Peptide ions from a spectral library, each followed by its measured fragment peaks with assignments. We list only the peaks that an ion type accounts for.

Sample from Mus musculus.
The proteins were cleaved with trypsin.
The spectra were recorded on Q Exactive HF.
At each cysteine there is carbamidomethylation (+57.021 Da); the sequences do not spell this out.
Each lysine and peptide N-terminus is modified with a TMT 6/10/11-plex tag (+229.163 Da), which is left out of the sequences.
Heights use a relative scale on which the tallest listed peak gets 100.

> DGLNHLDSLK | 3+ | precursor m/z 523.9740
110.072 -> I=100 Imm-H
230.171 -> I=40 whole tag
337.213 -> I=3 y4-H2O^2+
345.198 -> I=28 b1
375.193 -> I=4 b5-NH3^2+
376.276 -> I=44 y1
383.706 -> I=7 b5^2+
402.219 -> I=8 b2
487.309 -> I=8 a3
489.361 -> I=16 y2
515.304 -> I=12 b3
576.393 -> I=23 y3
601.352 -> I=15 a4
629.347 -> I=69 b4
691.421 -> I=25 y4
738.410 -> I=4 a5
749.382 -> I=4 b5-NH3
766.406 -> I=4 b5
804.505 -> I=8 y5
Conf.: high

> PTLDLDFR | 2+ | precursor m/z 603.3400
112.087 -> I=4 Imm-R-NH3
120.081 -> I=24 Imm-F
158.093 -> I=12 y1-NH3
175.119 -> I=29 y1
229.119 -> I=3 LD internal
230.171 -> I=46 whole tag
305.161 -> I=14 y2-NH3
322.188 -> I=100 y2
400.277 -> I=3 a2
428.271 -> I=10 b2
513.361 -> I=4 a3
541.356 -> I=4 b3
550.299 -> I=9 y4
656.383 -> I=32 b4
769.466 -> I=4 b5
884.494 -> I=19 b6
Conf.: high

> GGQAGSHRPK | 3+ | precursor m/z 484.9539
110.072 -> I=67 Imm-H
112.088 -> I=11 Imm-R-NH3
230.171 -> I=78 whole tag
376.276 -> I=25 y1
444.278 -> I=8 a3
472.273 -> I=26 b3
473.330 -> I=100 y2
482.253 -> I=8 b8-NH3^2+
490.767 -> I=6 b8^2+
543.310 -> I=16 b4
583.834 -> I=7 y9^2+
600.332 -> I=23 b5
612.404 -> I=18 y3-NH3
659.370 -> I=17 a6
669.354 -> I=8 b6-H2O
687.365 -> I=31 b6
824.428 -> I=7 b7
Conf.: high

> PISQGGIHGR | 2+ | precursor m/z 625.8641
110.072 -> I=67 Imm-H
112.087 -> I=6 Imm-R-NH3
158.093 -> I=7 y1-NH3
175.119 -> I=24 y1
195.088 -> I=7 HG internal
230.171 -> I=100 whole tag
232.141 -> I=10 y2
352.173 -> I=16 y3-NH3
369.200 -> I=6 y3
412.313 -> I=12 a2
440.308 -> I=13 b2
527.341 -> I=8 b3
579.302 -> I=6 y6-NH3
596.329 -> I=6 y6
655.398 -> I=6 b4
712.421 -> I=8 b5
769.442 -> I=42 b6
794.394 -> I=6 y8-NH3
811.418 -> I=18 y8
854.533 -> I=17 a7
882.528 -> I=20 b7
924.501 -> I=9 y9
Conf.: high